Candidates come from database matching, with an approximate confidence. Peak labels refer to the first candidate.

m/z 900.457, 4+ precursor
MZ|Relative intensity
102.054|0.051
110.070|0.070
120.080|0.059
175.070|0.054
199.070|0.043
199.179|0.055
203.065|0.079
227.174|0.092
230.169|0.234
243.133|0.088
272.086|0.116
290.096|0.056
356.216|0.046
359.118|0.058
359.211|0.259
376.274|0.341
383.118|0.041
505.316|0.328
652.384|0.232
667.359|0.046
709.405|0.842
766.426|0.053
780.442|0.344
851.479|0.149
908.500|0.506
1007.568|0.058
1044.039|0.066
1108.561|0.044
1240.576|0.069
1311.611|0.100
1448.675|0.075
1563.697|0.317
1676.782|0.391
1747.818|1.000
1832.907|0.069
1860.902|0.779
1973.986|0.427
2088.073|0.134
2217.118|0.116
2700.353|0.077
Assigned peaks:
y1: 376.27
y2: 505.32
y3: 652.38
y4: 709.41
y5: 780.44
y6: 851.48
y7: 908.50
y8: 1007.57
b1: 359.21
b4: 667.36
b5: 766.43
b9: 1240.58
b10: 1311.61
b11: 1448.68
b12: 1563.70
b13: 1676.78
b14: 1747.82
b15: 1860.90
b16: 1973.99
b17^2: 1044.04
b18^2: 1108.56
a15: 1832.91
SS internal: 175.07
IL-CO internal: 199.18
SD internal: 203.07
IL internal: 227.17
IE internal: 243.13
SSD-H2O internal: 272.09
SSD internal: 290.10
LIE internal: 356.22
imm. E: 102.05
imm. H: 110.07
imm. F: 120.08
cleaved tag: 230.17
First choice: (tmt)-EPPNVC(cam)ENAAHDLAILIESSDSVGAAGFEK(tmt)
How sure: almost certain, 99%
Molecular formula: C150[13C]8H250N38[15N]2O53S
Calculated mass: 3597.8027 Da
Explained intensity: 94%
Bond coverage: 21 of 29
Protein: Uncharacterized protein (NEMVEDRAFT_v1g207973, A7S7G4)
Location: 315-344
Species: Nematostella vectensis
Residues the ladder does not order: P2-N4, C6-A9, S19-S22

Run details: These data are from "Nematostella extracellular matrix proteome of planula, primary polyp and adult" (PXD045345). Biological source: Nematostella vectensis. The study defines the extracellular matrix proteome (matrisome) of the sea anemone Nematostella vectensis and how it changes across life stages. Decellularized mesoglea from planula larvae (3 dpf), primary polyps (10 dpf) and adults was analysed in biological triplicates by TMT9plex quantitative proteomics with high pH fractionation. Recorded for this sample: material: decellularized mesoglea (extracellular matrix). Proteolysis: trypsin. Note that the instrument was Q Exactive.